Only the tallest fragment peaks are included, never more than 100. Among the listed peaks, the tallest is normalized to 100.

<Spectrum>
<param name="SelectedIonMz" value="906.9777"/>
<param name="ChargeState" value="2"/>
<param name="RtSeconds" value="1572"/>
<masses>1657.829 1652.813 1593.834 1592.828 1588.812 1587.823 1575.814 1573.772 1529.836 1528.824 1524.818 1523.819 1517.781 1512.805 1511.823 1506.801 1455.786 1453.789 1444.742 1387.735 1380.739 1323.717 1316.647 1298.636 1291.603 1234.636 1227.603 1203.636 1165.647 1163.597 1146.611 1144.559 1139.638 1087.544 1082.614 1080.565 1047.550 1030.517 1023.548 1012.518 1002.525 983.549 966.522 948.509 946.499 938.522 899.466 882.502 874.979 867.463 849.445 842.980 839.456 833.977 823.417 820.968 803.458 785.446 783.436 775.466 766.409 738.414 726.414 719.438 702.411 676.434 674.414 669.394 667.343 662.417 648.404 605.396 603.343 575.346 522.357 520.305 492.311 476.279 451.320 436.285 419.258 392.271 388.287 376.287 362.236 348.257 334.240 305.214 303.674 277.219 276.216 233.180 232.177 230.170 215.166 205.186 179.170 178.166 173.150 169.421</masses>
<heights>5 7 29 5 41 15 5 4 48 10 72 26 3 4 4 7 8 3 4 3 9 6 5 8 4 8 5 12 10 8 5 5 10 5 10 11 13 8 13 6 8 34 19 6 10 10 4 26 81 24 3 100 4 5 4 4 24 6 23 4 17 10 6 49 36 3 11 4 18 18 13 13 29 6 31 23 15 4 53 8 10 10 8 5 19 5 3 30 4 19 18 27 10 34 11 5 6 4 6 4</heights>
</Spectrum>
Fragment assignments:
| m/z | ion |
|---|---|
| 451.320 | y1 |
| 522.357 | y2 |
| 669.394 | y3 |
| 726.414 | y4 |
| 783.436 | y5 |
| 946.499 | y6 |
| 1047.550 | y7 |
| 1146.611 | y8 |
| 362.236 | b1 |
| 419.258 | b2 |
| 520.305 | b3 |
| 667.343 | b4 |
| 766.409 | b5 |
| 867.463 | b6 |
| 1030.517 | b7 |
| 1087.544 | b8 |
| 1144.559 | b9 |
| 1291.603 | b10 |
| 605.396 | y3-CH4SO |
| 662.417 | y4-CH4SO |
| 719.438 | y5-CH4SO |
| 882.502 | y6-CH4SO |
| 983.549 | y7-CH4SO |
| 1082.614 | y8-CH4SO |
| 603.343 | b4-CH4SO |
| 702.411 | b5-CH4SO |
| 803.458 | b6-CH4SO |
| 849.445 | b6-H2O |
| 966.522 | b7-CH4SO |
| 1012.518 | b7-H2O |
| 1023.548 | b8-CH4SO |
| 1080.565 | b9-CH4SO |
| 1227.603 | b10-CH4SO |
| 1298.636 | b11-CH4SO |
| 334.240 | a1 |
| 492.311 | a3 |
| 738.414 | a5 |
| 839.456 | a6 |
| 1002.525 | a7 |
| 874.979 | precursor-CH4SO²⁺ |
| 305.214 | intact tag |
Best candidate: [+304.2071]-GGTM[+15.9949]VTYGGM[+15.9949]AK[+304.2071] [0.99]
Modifications: a TMTpro tag on the N-terminus, oxidation on M4, oxidation on M10 and a TMTpro tag on K12
Calculated monoisotopic mass: 1811.9407 Da
Cleavages seen: 11 of 11
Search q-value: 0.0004
Protein: Enoyl-[acyl-carrier-protein] reductase, mitochondrial (MECR, Q9BV79)
Residues: 279-290
Taxon: Homo sapiens

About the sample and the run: Organism: Homo sapiens. Recorded for this sample: material: cells; health: childhood B cell precursor acute lymphoblastic leukemia; extract: soluble protein after heat treatment; fraction: 56. Proteins were proteolysed with trypsin. Instrument and fragmentation method: Q Exactive HF, HCD.